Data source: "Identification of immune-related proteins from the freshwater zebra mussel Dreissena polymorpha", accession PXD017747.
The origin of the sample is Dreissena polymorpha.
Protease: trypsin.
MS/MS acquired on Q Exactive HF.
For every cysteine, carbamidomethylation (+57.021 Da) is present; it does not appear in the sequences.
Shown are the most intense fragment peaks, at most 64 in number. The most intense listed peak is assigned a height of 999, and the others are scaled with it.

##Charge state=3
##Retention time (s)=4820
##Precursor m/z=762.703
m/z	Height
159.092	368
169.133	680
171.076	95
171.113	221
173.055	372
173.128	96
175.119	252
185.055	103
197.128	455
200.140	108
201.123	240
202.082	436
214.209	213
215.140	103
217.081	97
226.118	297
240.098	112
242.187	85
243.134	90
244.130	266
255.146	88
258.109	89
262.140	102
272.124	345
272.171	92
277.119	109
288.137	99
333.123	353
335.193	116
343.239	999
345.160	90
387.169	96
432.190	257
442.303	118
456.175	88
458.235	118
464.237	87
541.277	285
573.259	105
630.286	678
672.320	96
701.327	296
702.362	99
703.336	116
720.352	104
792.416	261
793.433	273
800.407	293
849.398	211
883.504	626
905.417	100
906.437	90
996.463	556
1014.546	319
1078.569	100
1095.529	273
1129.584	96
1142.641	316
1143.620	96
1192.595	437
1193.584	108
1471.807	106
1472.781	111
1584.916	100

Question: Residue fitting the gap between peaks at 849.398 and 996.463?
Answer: That is a gap of 147.065, so it matches phenylalanine (F) (residue mass 147.068).

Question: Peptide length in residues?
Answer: A total of 19 residues.

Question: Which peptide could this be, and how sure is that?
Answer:
1. TWDNILSTYPVFEQQESTK: 99%

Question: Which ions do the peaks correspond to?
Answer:
- b(5), 630.286
- y(8), 996.463
- y(10), 1192.595
- y(3)-H2O++, 159.092
- y(9), 1095.529
- y(7), 849.398
- y(3), 335.193
- y(6)-NH3, 703.336
- y(6), 720.352
- b(2), 288.137
- y(4), 464.237

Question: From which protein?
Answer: glycine--tRNA ligase (DPMN_058679, A0A9D4C2M6), residues 538 to 556.